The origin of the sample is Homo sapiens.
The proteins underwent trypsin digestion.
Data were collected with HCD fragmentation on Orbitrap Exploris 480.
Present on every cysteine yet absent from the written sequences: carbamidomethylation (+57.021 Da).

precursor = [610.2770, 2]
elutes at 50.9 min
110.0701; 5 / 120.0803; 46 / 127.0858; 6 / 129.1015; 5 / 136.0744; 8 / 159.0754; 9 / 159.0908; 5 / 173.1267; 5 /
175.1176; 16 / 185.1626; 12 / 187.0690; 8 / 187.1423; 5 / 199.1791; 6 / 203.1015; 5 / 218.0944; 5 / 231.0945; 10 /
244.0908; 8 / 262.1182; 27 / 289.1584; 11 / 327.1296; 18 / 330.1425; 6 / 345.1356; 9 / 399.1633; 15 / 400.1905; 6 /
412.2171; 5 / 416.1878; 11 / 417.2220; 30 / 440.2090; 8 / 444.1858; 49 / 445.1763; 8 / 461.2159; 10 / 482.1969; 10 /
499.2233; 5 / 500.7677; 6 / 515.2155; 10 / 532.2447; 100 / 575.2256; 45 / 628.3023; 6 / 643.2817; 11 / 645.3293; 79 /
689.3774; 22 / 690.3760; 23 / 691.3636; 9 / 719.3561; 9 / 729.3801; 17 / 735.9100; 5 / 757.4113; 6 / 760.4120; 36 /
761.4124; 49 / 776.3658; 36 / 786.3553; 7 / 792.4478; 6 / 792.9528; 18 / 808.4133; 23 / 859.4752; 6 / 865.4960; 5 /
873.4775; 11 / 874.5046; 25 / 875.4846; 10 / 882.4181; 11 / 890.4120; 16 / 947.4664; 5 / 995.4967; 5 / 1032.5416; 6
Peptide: (-18.01)-EAFNMIDQNR
Conf.: 0.75
Competing matches: anything else 0.25
Identified fragments: [(175.1176, "y1 +R"), (289.1584, "y2 +N"), (417.2220, "y3 +Q"), (532.2447, "y4 +D"), (645.3293, "y5 +I"), (776.3658, "y6 +M"), (890.4120, "y7 +N"), (330.1425, "b3 +(-18.01)-EAF"), (444.1858, "b4 +N"), (575.2256, "b5 +M"), (400.1905, "y3-17"), (515.2155, "y4-17"), (628.3023, "y5-17"), (416.1878, "a4"), (244.0908, "int(DQ)"), (262.1182, "int(FN)"), (120.0803, "immonium F")]